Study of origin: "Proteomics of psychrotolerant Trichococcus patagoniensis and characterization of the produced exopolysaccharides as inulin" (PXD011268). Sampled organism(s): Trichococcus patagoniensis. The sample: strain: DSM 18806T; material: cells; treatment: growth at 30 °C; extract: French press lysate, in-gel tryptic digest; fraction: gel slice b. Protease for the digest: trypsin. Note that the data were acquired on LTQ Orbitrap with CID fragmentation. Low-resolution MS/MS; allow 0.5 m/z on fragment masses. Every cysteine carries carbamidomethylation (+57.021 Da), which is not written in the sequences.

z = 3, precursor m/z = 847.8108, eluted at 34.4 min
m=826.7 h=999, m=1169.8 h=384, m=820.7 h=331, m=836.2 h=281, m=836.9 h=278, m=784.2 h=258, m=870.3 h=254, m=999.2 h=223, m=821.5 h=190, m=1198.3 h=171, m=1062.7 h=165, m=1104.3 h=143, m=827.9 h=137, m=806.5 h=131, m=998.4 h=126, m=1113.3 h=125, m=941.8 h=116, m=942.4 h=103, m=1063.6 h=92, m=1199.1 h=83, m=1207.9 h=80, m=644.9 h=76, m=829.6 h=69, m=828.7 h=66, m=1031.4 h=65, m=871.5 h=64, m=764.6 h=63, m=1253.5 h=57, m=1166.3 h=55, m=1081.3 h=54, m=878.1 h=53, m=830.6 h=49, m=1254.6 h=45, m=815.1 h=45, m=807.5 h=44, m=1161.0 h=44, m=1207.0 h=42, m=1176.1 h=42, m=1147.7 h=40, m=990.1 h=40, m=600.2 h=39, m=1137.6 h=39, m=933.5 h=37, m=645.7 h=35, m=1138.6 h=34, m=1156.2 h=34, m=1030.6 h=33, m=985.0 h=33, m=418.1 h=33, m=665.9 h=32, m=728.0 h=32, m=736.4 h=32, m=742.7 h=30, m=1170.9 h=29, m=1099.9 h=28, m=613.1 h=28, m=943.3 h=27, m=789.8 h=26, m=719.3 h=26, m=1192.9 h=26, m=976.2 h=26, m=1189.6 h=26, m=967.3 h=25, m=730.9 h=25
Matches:
  RPM(+15.99)LVAADVYRPAAINQLQTLGK (99%)
Elemental formula: C112H189N33O32S; Theoretical neutral mass: 2540.3897 Da; Explained intensity: 37%; Bonds covered: 11 of 22; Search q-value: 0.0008; Source protein: Signal recognition particle protein (ffh, A0A2T5IAF9); Location: 132-154; Precursor neutral mass: 2540.411 Da
Identified fragments: 418.1: y4 | 836.9: y15++ | 870.3: b8 | 644.9: b11++ | 764.6: b14++ | 820.7: b15++ | 878.1: b16++ | 941.8: b17++ | 998.4: b18++ | 1062.7: b19++ | 1113.3: b20++ | 1169.8: b21++ | 1198.3: b22++ | 1104.3: b20-H2O++ | 871.5: b8 isotope